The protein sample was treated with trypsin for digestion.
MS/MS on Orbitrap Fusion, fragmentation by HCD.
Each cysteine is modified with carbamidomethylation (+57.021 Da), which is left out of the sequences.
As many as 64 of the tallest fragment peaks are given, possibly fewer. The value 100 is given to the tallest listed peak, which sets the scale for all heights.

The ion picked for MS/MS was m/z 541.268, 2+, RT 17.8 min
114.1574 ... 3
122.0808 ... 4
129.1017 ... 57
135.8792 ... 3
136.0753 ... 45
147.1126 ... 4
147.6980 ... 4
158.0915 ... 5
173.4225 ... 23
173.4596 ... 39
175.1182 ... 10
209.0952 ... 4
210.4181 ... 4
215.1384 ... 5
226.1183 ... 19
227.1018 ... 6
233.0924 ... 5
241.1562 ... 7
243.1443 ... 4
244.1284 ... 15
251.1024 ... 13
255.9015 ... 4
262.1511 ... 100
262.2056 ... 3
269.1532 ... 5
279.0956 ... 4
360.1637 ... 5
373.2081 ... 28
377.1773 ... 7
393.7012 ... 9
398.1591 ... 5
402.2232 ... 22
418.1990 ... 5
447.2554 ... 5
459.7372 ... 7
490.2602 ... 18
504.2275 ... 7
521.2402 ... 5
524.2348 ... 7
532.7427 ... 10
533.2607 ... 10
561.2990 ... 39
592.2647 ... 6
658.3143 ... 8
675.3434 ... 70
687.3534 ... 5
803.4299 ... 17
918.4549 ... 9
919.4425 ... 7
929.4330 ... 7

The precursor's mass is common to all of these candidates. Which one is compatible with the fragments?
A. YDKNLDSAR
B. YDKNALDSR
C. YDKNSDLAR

YDKNALDSR, choice B. b and y ions matched in the spectrum: 9 for A, 13 for B and 9 for C.

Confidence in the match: confident, 99%
Peak labels:
136.08  immonium Y
158.09  y1-NH3
175.12  y1
243.14  internal KN
244.13  internal DK
251.10  a2
262.15  y2
279.10  b2
377.18  y3
393.70  y7-NH3 2+
402.22  y7 2+
459.74  y8 2+
490.26  y4
521.24  b4
561.30  y5
592.26  b5
658.31  y6-NH3
675.34  y6
687.35  b6-H2O
803.43  y7
918.45  y8